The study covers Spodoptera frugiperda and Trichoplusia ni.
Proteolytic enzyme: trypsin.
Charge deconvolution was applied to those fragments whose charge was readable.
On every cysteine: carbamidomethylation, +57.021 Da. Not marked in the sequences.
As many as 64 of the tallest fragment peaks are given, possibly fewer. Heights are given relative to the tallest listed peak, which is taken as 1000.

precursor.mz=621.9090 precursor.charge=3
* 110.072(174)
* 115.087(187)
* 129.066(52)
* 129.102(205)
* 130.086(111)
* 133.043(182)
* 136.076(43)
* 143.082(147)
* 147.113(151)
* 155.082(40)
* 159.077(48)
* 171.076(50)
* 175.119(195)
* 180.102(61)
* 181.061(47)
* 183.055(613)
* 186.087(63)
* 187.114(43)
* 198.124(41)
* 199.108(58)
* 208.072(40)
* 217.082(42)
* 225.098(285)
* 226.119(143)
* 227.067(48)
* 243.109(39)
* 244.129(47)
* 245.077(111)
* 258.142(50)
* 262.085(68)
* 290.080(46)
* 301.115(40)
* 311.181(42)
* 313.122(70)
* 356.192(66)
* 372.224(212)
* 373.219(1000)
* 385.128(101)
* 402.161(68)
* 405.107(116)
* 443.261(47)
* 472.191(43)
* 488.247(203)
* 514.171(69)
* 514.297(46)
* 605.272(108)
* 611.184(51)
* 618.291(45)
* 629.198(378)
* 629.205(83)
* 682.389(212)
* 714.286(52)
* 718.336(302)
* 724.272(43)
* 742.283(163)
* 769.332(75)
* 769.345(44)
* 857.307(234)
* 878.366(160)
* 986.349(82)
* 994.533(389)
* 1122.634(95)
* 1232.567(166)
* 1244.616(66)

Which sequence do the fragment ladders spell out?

The precursor ion at m/z 621.9090 carries charge 3+, so its neutral mass is 1862.705 Da.

The y series is read from the C-terminus and starts from water plus a proton (19.018):
y1 175.119: +156.101 = R
y3 373.219: +198.100 = a gap, perhaps P + T
y4 488.247: +115.028 = D
y6 718.336: +230.089 = a gap, perhaps E + T, or M + V
y7 878.366: +160.030 = C(+57.02)
Beyond the last y ion, up to the whole peptide (MH+): 985.35 = a gap, not read here

Starting from a proton (1.007), the b series reads from the N-terminus:
b2 225.098: +224.091 = a gap, perhaps H + S
b3 385.128: +160.030 = C(+57.02)
b4 514.171: +129.043 = E
b5 629.198: +115.027 = D
b6 742.283: +113.085 = L/I
b7 857.307: +115.024 = D
b8 986.349: +129.042 = E

Combined: <gap 224.091>CEDLDEC<gap 230.089>D<gap 198.100>R. These steps give only the mass of each gap. Mass does not tell L from I, so L stands for either.

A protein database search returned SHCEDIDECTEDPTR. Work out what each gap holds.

224.091 = SH (calculated 224.091)
230.089 = TE (calculated 230.090)
198.100 = PT (calculated 198.100)
Total: 1862.705 Da calculated, 1862.705 Da from the precursor.

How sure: high
Annotated peaks:
175.119  y1
373.219  y3
187.114  y3(2+)
488.247  y4
718.336  y6
878.366  y7
225.098  b2
385.128  b3
514.171  b4
629.198  b5
742.283  b6
857.307  b7
986.349  b8
356.192  y3-NH3
611.184  b5-H2O
724.272  b6-H2O
714.286  a6
199.108  PT internal
217.082  ED-CO internal
227.067  ED-H2O internal
245.077  ED internal
262.085  CT internal
290.080  CE internal
405.107  CED internal
110.072  imm. H
133.043  imm. C(cam)